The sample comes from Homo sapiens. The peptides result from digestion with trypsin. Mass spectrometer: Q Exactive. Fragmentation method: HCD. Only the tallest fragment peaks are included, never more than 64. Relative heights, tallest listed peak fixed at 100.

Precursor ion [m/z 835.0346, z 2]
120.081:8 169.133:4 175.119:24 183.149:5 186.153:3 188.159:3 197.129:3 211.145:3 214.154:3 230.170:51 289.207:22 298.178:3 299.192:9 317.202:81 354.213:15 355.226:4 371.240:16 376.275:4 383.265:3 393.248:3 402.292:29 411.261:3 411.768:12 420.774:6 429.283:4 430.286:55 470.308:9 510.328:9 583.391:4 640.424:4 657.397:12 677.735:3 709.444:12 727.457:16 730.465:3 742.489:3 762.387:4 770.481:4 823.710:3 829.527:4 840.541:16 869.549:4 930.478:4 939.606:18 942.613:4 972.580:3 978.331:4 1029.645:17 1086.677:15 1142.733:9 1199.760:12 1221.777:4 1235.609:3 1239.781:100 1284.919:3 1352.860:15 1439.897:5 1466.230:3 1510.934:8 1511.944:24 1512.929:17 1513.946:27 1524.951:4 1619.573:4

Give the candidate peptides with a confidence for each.
(+229.16)-SLPISLVFLVPVR - confident, 99%

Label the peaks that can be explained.
immonium F (120.081) | int(VP-CO) (169.133) | y1 (175.119) | int(LP-CO) (183.149) | int(VP) (197.129) | int(LP) (211.145) | cleaved tag (230.170) | a1 (289.207) | int(PIS) (298.178) | b1 (317.202) | y3-NH3 (354.213) | y3 (371.240) | a2 (402.292) | int(LPIS) (411.261) | b2 (430.286) | y4 (470.308) | int(PISLV) (510.328) | y5 (583.391) | b4 (640.424) | int(PISLVF) (657.397) | b5-H2O (709.444) | b5 (727.457) | y6 (730.465) | y7 (829.527) | b6 (840.541) | b7 (939.606) | y8 (942.613) | y9 (1029.645) | b8 (1086.677) | y10 (1142.733) | b9 (1199.760) | y11-H2O (1221.777) | y11 (1239.781) | y12 (1352.860)

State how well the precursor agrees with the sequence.
Since the calculated m/z is 835.0343, the error works out to +0.3 ppm.

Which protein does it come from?
Integrin alpha-M (ITGAM, P11215), residues 964 to 976.

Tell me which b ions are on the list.
b1, b2, b4, b5, b6, b7, b8 and b9.